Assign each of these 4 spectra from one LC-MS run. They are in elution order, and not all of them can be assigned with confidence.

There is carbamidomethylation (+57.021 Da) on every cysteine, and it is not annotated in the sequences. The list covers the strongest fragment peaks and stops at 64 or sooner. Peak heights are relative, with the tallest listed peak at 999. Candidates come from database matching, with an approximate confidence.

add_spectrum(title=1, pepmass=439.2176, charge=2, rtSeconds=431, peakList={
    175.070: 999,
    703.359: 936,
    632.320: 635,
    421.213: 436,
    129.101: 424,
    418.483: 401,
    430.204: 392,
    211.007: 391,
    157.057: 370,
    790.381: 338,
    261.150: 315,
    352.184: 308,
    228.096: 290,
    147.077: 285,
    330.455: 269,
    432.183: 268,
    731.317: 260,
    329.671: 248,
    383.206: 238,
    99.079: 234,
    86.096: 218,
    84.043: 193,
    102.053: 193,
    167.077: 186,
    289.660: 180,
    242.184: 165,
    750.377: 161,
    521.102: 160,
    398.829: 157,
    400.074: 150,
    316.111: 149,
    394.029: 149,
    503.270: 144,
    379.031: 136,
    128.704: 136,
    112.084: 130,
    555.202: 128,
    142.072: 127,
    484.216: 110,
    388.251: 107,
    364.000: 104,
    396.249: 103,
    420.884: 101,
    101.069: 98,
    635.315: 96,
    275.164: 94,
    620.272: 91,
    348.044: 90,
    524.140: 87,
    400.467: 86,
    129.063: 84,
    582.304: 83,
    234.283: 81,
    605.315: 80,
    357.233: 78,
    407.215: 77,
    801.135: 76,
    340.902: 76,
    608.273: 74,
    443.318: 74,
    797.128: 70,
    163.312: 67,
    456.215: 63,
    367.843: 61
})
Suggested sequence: SSAEDLQK (0.65)
Neutral mass: 876.421 Da
Interpreted peaks: 84.04 is immonium E-H2O | 86.10 is immonium L/I | 101.07 is immonium Q | 129.10 is y1-H2O | 147.08 is a2 | 157.06 is b2-H2O | 175.07 is b2 | 228.10 is b3-H2O | 275.16 is y2 | 316.11 is internal-AED | 352.18 is y6++ | 388.25 is y3 | 430.20 is p-H2O++ | 503.27 is y4 | 632.32 is y5 | 703.36 is y6 | 731.32 is b7 | 790.38 is y7

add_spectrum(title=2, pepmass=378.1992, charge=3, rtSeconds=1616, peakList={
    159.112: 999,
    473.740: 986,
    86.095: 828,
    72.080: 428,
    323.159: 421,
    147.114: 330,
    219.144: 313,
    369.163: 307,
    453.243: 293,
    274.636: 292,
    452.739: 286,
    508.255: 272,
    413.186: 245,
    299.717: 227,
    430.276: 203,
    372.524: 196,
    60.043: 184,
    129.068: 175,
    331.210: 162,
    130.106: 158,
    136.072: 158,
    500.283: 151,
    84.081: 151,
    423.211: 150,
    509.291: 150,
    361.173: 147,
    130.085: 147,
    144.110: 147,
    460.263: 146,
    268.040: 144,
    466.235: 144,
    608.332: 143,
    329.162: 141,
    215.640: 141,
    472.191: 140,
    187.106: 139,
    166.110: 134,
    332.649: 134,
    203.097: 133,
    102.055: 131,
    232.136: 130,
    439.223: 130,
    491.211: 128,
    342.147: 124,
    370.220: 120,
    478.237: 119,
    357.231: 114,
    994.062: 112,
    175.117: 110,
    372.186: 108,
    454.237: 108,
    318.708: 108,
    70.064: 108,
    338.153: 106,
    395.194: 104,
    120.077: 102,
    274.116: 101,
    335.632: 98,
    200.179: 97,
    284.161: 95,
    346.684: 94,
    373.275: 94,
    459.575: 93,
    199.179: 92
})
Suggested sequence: SVTTVHGFER (0.50)
Neutral mass: 1131.576 Da
Interpreted peaks: 60.04 is immonium S | 72.08 is immonium V | 102.06 is immonium E | 159.11 is a2 | 175.12 is y1 | 187.11 is b2 | 323.16 is y5++ | 372.19 is p-H2O+++ | 372.52 is p-NH3+++ | 423.21 is y7++ | 473.74 is y8++ | 508.26 is y4

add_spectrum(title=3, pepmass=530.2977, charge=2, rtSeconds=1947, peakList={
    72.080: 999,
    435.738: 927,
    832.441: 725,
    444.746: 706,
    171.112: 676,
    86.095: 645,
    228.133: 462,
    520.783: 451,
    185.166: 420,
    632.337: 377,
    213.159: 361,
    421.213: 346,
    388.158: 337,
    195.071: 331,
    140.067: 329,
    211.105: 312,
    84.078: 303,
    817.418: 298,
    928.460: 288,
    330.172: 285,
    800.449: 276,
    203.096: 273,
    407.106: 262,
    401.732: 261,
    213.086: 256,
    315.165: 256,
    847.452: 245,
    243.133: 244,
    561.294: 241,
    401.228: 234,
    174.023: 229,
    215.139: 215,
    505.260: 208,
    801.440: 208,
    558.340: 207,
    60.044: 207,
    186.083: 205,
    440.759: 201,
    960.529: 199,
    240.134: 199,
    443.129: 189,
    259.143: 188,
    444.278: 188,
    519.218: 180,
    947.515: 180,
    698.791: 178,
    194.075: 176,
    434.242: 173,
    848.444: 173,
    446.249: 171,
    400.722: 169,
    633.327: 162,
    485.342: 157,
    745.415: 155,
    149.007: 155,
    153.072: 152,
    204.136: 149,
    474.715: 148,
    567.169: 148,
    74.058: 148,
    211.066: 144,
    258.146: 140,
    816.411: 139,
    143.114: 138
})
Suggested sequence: VQSLAESGIR (0.70)
Neutral mass: 1058.581 Da
Interpreted peaks: 60.04 is immonium S | 72.08 is immonium V | 86.10 is immonium L/I | 211.11 is b2-NH3 | 228.13 is b2 | 240.13 is internal-SGI-H2O | 258.15 is internal-SGI | 315.17 is b3 | 561.29 is y5 | 632.34 is y6 | 745.42 is y7 | 832.44 is y8 | 960.53 is y9

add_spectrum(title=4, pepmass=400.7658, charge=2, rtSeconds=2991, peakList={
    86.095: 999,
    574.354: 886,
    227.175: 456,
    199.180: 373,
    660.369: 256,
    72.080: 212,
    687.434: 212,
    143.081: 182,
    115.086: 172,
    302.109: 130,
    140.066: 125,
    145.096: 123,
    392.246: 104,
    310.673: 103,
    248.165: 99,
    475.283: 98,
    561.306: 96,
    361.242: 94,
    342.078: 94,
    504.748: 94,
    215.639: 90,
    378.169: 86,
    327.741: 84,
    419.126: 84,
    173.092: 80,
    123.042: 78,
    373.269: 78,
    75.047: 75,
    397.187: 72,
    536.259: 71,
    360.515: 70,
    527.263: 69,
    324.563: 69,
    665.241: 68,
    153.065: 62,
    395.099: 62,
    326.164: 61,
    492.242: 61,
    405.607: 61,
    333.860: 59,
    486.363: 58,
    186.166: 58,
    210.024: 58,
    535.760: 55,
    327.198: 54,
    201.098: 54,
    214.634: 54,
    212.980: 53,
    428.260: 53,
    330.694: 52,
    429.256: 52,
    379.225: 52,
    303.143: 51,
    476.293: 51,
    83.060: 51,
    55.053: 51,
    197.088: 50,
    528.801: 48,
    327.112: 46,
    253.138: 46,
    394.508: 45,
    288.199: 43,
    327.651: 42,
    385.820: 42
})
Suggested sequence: ILVEKAK (0.25); or LLVNLTK (0.15); or LLVNITK (0.15)
Neutral mass: 799.517 Da
Interpreted peaks (top candidate): 72.08 is immonium V | 86.10 is immonium L/I | 199.18 is a2 | 227.18 is b2 | 392.25 is p-NH3++ | 475.28 is y4 | 574.35 is y5 | 687.43 is y6

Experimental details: Derived from Morus alba. Morus alba cell suspension cultures were elicited with methyl-beta-cyclodextrin plus methyl jasmonate to study stilbene biosynthesis. Elicited and control cultures were sampled over a time course, and label-free proteomics was run at 24, 48 and 72 hours alongside RNA-seq used to reannotate the genome. Digested with trypsin. The mass spectrometer used was 6550 iFunnel Q-TOF LC/MS, with CID as the fragmentation method.